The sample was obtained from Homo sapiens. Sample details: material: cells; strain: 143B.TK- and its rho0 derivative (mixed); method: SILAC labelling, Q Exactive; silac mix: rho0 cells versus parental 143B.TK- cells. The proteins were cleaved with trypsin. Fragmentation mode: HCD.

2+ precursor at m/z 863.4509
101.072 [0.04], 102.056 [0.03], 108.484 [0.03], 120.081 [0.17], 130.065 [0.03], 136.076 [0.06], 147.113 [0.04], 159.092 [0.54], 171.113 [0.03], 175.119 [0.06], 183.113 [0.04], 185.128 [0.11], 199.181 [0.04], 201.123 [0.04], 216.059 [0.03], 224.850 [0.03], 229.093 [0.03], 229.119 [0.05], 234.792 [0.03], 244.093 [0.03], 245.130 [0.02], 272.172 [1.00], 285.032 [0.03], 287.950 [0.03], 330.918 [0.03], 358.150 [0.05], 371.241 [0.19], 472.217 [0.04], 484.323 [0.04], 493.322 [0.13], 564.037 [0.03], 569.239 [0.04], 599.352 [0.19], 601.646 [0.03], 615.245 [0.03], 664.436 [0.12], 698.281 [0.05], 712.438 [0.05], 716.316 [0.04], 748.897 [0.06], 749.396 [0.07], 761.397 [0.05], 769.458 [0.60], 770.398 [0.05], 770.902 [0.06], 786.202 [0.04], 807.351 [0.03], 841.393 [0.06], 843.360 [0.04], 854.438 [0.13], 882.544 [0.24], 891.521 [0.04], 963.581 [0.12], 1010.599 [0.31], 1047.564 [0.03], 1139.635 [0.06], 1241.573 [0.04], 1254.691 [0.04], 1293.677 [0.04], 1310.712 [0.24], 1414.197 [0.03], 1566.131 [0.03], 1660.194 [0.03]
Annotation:
101.072: imm Q
102.056: imm E
159.092: imm W
171.113: int. LG
175.119: y1
201.123: a2
229.119: b2
244.093: int. NE
272.172: y2
358.150: int. WGN
371.241: y3
472.217: b4
484.323: y4
569.239: b5-17
599.352: y5
698.281: b6-17
712.438: y6
748.897: y13^2
749.396: y13^2+i
769.458: y7
843.360: b7
854.438: prec-17^2
882.544: y8
1010.599: y9
1139.635: y10
1241.573: b11
1293.677: y12-17
1310.712: y12
Possible sequences:
#1 LDWGNEQLGLDLVPR with an M+1 precursor (fairly high, 90%)
Modifications: none
Backbone bonds with an ion: 13 of 14
Protein match: Dedicator of cytokinesis protein 4 (DOCK4, Q8N1I0)
Organism: Homo sapiens
Precursor neutral mass: 1724.887 Da (M+1 peak)
Order not fixed by the main ion series: L1-D2